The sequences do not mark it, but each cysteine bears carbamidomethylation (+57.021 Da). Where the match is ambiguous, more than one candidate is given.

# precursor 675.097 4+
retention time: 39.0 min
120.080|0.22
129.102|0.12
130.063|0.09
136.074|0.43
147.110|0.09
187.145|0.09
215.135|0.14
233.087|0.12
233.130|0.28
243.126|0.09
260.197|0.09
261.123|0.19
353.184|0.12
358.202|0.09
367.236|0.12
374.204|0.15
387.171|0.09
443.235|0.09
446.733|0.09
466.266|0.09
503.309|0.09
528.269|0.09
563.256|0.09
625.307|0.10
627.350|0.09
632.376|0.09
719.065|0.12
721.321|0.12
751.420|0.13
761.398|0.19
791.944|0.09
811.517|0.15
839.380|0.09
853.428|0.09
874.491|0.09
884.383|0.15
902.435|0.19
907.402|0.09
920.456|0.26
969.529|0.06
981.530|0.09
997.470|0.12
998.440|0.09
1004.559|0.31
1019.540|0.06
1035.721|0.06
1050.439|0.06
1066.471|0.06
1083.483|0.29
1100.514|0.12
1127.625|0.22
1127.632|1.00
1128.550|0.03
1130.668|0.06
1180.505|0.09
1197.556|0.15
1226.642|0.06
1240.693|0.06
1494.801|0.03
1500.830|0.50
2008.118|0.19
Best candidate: LEEKGESFYNPYIPGVLEELDKK
Match confidence: probable, 90%
Elemental formula: C124H189N27O40
Explained intensity: 45%
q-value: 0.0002
Measured neutral mass: 2696.359 Da
Residues the ladder does not order: L1-Y9, P11-Y12, P14-V16, L20-K22
Labelled peaks: imm. F (120.080); y1-H2O+ (129.102); imm. Y (136.074); y1+ (147.110); a2+ (215.135); PYI internal (374.204); y4+ (503.309); PYIPGV internal (627.350); y6+ (761.398); y7+ (874.491); b8-H2O+ (902.435); b9-NH3+ (1066.471); b9+ (1083.483); y10+ (1127.632); b10-NH3+ (1180.505); b10+ (1197.556); y11+ (1240.693); y13+ (1500.830)

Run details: Sample organism: Actinidia chinensis. Recorded for this sample: material: extracellular vesicles from pollen; treatment: germinated pollen; medium: germination medium (10% sucrose, boric acid, calcium nitrate). enzyme=trypsin. MS/MS acquired on TripleTOF 6600.